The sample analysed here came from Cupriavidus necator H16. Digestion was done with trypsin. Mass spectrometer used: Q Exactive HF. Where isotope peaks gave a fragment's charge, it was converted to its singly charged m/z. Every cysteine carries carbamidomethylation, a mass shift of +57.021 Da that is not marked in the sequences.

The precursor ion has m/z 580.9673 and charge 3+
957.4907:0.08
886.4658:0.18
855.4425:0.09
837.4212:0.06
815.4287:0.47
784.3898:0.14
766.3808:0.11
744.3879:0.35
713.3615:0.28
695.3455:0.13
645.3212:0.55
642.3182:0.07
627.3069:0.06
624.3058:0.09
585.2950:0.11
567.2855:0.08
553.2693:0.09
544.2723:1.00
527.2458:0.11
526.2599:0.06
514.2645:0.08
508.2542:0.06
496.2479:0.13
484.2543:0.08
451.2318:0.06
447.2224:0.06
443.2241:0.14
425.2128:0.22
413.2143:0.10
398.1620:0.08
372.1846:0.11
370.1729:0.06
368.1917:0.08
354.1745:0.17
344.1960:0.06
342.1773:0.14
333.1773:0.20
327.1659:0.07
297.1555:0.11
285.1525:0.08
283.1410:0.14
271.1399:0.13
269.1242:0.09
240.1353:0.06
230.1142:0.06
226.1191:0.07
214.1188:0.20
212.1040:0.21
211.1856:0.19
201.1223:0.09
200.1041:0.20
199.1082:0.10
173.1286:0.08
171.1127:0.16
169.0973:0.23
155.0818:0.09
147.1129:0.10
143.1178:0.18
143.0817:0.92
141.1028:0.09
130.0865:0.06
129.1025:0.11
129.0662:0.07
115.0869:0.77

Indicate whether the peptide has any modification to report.
No, none to report.

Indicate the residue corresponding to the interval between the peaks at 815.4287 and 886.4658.
With a residue mass of 71.0371, alanine (A) matches the gap of 71.0371.

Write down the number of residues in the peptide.
It contains 21 residues.

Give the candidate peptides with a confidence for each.
AAAGTAAAAGAAAAVTPNGEK
Est. probability: 98%

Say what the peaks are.
115.0869: a2 | 129.0662: int. AG | 129.1025: y1-H2O | 130.0865: y1-NH3 | 143.0817: b2 | 143.1178: int. AV-CO | 147.1129: y1 | 171.1127: int. AV | 173.1286: int. VT-CO | 199.1082: int. TP | 200.1041: int. AAG | 201.1223: int. VT | 212.1040: int. PN | 214.1188: b3 | 230.1142: int. AGT | 269.1242: int. PNG | 271.1399: b4 | 333.1773: y3 | 344.1960: a5 | 354.1745: b5-H2O | 370.1729: int. TPNG | 372.1846: b5 | 425.2128: b6-H2O | 443.2241: b6 | 447.2224: y4 | 496.2479: b7-H2O | 514.2645: b7 | 526.2599: y5-H2O | 527.2458: y5-NH3 | 544.2723: y5 | 567.2855: b8-H2O | 585.2950: b8 | 627.3069: y6-H2O | 645.3212: y6 | 695.3455: b10-H2O | 713.3615: b10 | 744.3879: y7 | 766.3808: b11-H2O | 784.3898: b11 | 815.4287: y8 | 837.4212: b12-H2O | 855.4425: b12 | 886.4658: y9 | 957.4907: y10

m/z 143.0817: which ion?
Ion: b2. m/z: 143.0817. Corresponds to the first 2 residues (AA), charge 1+.

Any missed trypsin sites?
No site was missed.

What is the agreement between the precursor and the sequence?
Error -0.1 ppm vs. calculated m/z 580.9674.

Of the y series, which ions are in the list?
y1, y3, y4, y5, y6, y7, y8, y9 and y10.